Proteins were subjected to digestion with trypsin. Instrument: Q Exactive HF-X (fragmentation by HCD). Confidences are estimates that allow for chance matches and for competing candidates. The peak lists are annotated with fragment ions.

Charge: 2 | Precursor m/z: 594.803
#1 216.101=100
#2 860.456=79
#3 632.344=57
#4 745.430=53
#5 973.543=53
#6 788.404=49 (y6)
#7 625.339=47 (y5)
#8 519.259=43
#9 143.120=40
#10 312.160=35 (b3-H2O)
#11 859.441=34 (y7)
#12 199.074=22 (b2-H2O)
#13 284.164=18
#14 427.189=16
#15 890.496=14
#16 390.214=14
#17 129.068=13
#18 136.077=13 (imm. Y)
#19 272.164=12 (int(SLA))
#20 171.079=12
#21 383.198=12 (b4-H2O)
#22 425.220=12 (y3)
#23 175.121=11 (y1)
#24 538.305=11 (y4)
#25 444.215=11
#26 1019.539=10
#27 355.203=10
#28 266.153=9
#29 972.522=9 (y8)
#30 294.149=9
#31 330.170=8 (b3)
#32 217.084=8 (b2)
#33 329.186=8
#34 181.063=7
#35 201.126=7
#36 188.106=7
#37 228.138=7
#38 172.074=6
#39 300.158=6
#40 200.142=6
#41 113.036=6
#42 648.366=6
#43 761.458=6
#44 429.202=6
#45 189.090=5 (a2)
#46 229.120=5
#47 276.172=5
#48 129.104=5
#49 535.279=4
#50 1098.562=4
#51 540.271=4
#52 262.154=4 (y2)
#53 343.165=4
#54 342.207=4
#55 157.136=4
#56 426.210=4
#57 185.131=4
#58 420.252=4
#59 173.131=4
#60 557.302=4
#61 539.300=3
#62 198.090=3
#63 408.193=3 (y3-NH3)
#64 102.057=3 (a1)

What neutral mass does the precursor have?
The neutral mass is 1187.591 Da, from (m/z − 1.00728) × 2.

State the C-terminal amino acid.
The residue is arginine (R).

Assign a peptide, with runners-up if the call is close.
1. ESLAYSIYSR (0.90)

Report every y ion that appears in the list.
y1, y2, y3, y4, y5, y6, y7 and y8.